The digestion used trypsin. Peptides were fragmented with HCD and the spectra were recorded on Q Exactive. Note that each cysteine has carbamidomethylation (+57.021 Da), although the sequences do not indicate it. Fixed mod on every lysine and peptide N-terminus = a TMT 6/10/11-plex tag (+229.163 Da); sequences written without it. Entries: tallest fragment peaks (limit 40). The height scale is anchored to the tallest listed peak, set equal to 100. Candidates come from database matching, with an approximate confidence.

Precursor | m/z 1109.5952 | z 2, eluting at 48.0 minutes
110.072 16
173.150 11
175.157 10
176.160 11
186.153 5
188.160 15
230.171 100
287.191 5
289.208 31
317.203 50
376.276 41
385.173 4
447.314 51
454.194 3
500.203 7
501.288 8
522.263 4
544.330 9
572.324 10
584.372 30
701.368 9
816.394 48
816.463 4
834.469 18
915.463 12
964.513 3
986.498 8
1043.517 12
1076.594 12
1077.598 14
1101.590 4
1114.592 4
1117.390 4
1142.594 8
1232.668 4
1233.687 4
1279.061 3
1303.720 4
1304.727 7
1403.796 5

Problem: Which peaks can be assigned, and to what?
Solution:
376.276,y1
447.314,y2
584.372,y3
834.469,y5
1076.594,y7
1303.720,y10
317.203,b1
501.288,b3
572.324,b4
701.368,b5
816.394,b6
915.463,b7
986.498,b8
1043.517,b9
1142.594,b10
816.463,y5-H2O
289.208,a1
544.330,a4
1114.592,a10
385.173,internal-PSAE
110.072,imm H
230.171,intact tag
1077.598,y7 isotope

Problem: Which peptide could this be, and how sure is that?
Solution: {"SPSAEDVAGVLESYHAK": "very strong, 99%"}

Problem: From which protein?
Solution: 3-hydroxyisobutyryl-CoA hydrolase, mitochondrial (Hibch, Q8QZS1), residues 233 to 249.